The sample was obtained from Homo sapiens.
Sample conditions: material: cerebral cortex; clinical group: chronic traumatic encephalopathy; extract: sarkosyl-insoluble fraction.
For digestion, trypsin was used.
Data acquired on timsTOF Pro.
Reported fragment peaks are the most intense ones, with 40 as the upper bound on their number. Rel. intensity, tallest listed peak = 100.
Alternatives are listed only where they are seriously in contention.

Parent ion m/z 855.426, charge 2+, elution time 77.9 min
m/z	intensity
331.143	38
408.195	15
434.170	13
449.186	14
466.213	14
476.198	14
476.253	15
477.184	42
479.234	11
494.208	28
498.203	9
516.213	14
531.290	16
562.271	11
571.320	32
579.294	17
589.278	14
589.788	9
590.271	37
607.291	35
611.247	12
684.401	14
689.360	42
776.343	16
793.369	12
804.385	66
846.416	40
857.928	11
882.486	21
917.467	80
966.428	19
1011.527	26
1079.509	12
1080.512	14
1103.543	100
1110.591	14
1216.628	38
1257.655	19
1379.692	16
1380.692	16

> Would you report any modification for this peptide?
No modification to report.

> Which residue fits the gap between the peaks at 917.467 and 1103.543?
Here the gap is 186.076, a match for tryptophan (W) with its residue mass of 186.079.

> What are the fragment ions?
531.290: y(5)
689.360: y(7)
804.385: y(8)
917.467: y(9)
1103.543: y(10)
1216.628: y(11)
1379.692: y(12)
331.143: b(3)
494.208: b(4)
607.291: b(5)
793.369: b(6)
476.198: b(4)-H2O
477.184: b(4)-NH3
589.278: b(5)-H2O
590.271: b(5)-NH3
776.343: b(6)-NH3
466.213: a(4)
579.294: a(5)
846.416: parent-H2O(2+)
408.195: int. MYI
479.234: int. AMYI
1380.692: y(12) M+1

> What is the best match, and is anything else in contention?
QAMYIWIDGTGEGLR (confident)

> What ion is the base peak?
Identity of m/z 1103.543: y(10) - the last 10 residues (WIDGTGEGLR), charge 1+.

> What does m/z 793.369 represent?
It is b(6) at m/z 793.369: the first 6 residues (QAMYIW), charge 1+.

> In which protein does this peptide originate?
Glutamine synthetase (GLUL, P15104), residues 27 to 41.